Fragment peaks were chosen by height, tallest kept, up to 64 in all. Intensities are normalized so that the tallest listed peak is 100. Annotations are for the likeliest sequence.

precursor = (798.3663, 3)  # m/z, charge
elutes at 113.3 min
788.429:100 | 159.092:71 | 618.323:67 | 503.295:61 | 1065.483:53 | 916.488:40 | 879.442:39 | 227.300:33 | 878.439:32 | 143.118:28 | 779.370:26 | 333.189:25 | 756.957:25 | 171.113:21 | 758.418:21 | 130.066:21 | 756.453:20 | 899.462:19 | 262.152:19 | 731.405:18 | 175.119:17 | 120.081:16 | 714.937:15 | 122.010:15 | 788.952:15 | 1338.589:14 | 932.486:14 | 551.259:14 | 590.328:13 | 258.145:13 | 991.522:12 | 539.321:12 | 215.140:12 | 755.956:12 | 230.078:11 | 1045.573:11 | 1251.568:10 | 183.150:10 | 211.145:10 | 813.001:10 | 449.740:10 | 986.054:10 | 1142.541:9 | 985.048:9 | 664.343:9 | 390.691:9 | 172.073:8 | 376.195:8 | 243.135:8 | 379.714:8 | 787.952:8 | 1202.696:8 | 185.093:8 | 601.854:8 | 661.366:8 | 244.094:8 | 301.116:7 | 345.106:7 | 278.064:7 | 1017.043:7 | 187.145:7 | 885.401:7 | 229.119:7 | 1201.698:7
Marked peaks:
y1 175.12
y2 262.15
y3 333.19
y5 503.30
y6 618.32
y7 731.41
y8 788.43
y9 916.49
y10 1065.48
y11 1251.57
y12 1338.59
b2 171.11
b3 258.15
b6 539.32
b12 1142.54
y9-NH3 899.46
y9-H2O 2+ 449.74
a2 143.12
int PL-CO 183.15
int SP 185.09
int PL 211.15
int LD 229.12
int NE 244.09
int C(mmts)Q 278.06
immonium W 159.09
Ranking:
#1 GLSPLAGSNEESWC(mmts)QGLDGLASR (0.99)
Mods: methylthio (MMTS) blocking on C14 | Molecular formula: C99H157N29O36S2 | Error: -0.7 ppm | Cleavages seen: 14 of 22 | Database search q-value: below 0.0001 | Protein: Fructose-bisphosphate aldolase 3, chloroplastic (FBA3, Q9ZU52) | Residues: 143-165 | Observed mass: 2392.077 Da

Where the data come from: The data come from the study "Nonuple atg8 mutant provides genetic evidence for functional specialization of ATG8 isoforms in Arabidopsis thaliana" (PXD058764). The analysed material came from Arabidopsis thaliana. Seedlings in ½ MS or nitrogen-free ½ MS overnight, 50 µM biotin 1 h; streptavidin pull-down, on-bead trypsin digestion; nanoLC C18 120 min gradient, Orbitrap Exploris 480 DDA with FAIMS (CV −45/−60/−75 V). Sample conditions: strain: Col-0; material: seedlings, 7-day-old; extract: streptavidin pull-down of biotinylated proteins, on-bead trypsin digest. Digestion enzyme: trypsin. The spectra come from Orbitrap Exploris 480, and fragmentation was by HCD.